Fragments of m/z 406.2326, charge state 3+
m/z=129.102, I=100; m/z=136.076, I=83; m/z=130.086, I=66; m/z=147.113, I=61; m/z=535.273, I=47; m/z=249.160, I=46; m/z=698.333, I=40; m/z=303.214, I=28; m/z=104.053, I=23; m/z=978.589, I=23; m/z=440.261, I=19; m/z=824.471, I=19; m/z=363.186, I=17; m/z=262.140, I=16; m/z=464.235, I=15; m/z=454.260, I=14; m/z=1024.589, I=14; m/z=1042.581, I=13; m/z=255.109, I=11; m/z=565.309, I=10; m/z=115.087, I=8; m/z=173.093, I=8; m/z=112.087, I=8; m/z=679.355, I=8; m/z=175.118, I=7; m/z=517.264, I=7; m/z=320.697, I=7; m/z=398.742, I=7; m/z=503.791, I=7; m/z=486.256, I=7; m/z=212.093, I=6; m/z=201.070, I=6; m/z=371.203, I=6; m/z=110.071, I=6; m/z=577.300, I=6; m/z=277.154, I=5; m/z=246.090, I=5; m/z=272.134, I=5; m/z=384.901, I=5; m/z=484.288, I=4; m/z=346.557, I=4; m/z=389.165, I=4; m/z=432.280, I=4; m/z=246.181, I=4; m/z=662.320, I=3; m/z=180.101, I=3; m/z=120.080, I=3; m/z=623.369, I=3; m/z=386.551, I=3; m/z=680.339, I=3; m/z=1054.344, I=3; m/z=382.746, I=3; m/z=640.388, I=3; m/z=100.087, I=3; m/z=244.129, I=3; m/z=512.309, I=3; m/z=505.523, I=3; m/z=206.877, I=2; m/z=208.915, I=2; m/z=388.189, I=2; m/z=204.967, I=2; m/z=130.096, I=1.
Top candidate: DRVIRPSM(+15.99)VK (confidence 99%)
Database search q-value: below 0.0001; Species: Bacillus subtilis; Observed mass: 1215.676 Da; Residues the ladder does not order: D1-R2, P6-S7
Identified fragments:
y1: 147.113
y2: 246.181
y5: 577.300
b2: 272.134
b3: 371.203
b4: 484.288
b5: 640.388
b5++: 320.697
b7: 824.471
b8++: 486.256
y1-H2O: 129.102
y1-NH3: 130.086
b2-NH3: 255.109
prec-CH4SO+++: 384.901
imm(M): 104.053
imm(R-NH3): 112.087

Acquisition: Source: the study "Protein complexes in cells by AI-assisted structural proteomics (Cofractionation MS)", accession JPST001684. Biological source: Bacillus subtilis subsp. subtilis str. 168. Sample conditions: strain: 168. The peptides come from proteins digested with trypsin. The experiment used Q Exactive as its mass spectrometer.